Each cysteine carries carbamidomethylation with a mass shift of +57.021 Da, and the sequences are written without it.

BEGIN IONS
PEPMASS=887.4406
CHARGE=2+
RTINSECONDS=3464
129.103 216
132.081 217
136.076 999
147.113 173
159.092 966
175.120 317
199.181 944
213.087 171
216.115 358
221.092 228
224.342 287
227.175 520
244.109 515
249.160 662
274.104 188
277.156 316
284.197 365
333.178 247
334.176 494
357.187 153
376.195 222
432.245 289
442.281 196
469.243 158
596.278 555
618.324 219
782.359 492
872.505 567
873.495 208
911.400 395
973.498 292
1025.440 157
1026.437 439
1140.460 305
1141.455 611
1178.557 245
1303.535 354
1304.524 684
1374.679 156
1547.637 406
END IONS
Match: LYGYVNSDLMWVGEK
Match confidence: 90%
Runners-up: nothing close
Mods: none; Molecular formula: C82H120N18O24S; Calculated monoisotopic mass: 1772.8444 Da; Error: +12.6 ppm; Intensity explained: 32%; Backbone bonds with an ion: 7 of 14; Order not shown by the fragments: L1-Y2, Y4-V5, N6-M10, G13-E14
Peaks accounted for: y1-H2O+ = 129.103, immonium Y = 136.076, y1+ = 147.113, immonium W = 159.092, a2+ = 249.160, b2+ = 277.156, y3+ = 333.178, b3+ = 334.176, y4+ = 432.245, y5+ = 618.324, y10+ = 1178.557

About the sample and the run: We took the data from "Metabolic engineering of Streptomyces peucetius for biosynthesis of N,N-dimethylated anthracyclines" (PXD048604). The analysed material came from Streptomyces peucetius subsp. caesius. Digest: trypsin. Precursors were fragmented using HCD; instrument: Q Exactive HF.